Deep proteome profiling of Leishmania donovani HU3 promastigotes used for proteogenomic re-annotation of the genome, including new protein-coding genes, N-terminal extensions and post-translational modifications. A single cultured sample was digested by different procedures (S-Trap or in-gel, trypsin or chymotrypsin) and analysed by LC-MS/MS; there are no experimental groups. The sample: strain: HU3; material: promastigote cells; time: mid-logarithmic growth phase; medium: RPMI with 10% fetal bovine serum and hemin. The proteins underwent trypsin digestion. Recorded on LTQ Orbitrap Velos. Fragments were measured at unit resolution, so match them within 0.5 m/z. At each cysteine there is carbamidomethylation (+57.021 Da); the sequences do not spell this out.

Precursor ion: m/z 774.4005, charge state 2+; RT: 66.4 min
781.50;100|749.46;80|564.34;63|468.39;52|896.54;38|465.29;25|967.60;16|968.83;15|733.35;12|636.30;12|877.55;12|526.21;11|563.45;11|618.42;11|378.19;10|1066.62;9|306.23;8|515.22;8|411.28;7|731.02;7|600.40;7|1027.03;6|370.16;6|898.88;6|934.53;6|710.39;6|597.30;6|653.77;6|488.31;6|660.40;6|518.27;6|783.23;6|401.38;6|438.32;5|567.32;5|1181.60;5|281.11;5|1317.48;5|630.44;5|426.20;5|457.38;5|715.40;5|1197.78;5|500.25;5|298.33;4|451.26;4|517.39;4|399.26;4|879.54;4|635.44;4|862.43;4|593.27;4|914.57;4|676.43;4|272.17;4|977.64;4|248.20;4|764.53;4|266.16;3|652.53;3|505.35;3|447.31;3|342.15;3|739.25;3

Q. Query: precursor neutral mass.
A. 1546.786 Da. Working: subtract the proton mass 1.00728 from the m/z, then multiply by 2.

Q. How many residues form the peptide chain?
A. The peptide has 15 residues.

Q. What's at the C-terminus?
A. It is arginine (R).

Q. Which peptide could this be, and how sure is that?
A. QPAANVADPSEPVPR (99%)

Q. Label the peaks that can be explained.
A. y2 at 272.17 | y4-NH3 at 451.26 | b5-NH3 at 465.29 | y4 at 468.39 | b6-H2O at 563.45 | b6-NH3 at 564.34 | y5 at 597.30 | b7-NH3 at 635.44 | b7 at 652.53 | b8-H2O at 749.46 | y7-NH3 at 764.53 | y7 at 781.50 | y8-NH3 at 879.54 | y8 at 896.54 | b10-NH3 at 934.53 | y9 at 967.60 | y10 at 1066.62

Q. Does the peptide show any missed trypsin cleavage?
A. None were missed.

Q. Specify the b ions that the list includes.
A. b7.

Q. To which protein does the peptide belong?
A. Endonuclease/Exonuclease/phosphatase family protein (CGC20_23340, A0A504YA06), residues 553 to 567; number of other genes with the same peptide: 2.

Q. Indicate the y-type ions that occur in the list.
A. y2, y4, y5, y7, y8, y9 and y10.